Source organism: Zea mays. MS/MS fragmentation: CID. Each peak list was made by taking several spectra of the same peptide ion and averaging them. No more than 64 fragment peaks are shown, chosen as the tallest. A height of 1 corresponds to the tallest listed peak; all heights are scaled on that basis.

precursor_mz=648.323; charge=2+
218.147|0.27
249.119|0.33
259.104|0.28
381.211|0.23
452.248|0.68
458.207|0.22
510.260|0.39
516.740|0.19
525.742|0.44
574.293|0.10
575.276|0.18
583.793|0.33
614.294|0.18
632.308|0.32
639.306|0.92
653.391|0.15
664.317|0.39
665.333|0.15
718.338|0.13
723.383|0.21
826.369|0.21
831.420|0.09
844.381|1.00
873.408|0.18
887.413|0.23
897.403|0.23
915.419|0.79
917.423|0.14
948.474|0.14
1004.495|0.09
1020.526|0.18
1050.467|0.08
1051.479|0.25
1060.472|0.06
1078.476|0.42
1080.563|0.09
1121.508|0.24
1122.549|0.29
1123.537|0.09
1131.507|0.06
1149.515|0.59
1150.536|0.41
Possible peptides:
#1 EFAQRPDAYAK 0.99
Formula: C58H86N16O18
Calculated mass: 1294.6306 Da
Share of listed intensity explained: 75%
Cleavages seen: 8 of 10
Order not fixed by the main ion series: Q4-R5, P6-D7
Assigned peaks: 218.147 (y2); 249.119 (a2); 259.104 (b2-H2O); 381.211 (y3); 452.248 (y4); 458.207 (b8²⁺); 510.260 (y9²⁺); 583.793 (y10²⁺); 614.294 (b5-H2O); 632.308 (b5); 639.306 (precursor-H2O²⁺); 664.317 (y6); 826.369 (b7-H2O); 844.381 (b7); 887.413 (a8); 897.403 (b8-H2O); 915.419 (b8); 948.474 (y8); 1060.472 (b9-H2O); 1078.476 (b9); 1121.508 (a10); 1131.507 (b10-H2O); 1149.515 (b10); 1150.536 (b10 isotope)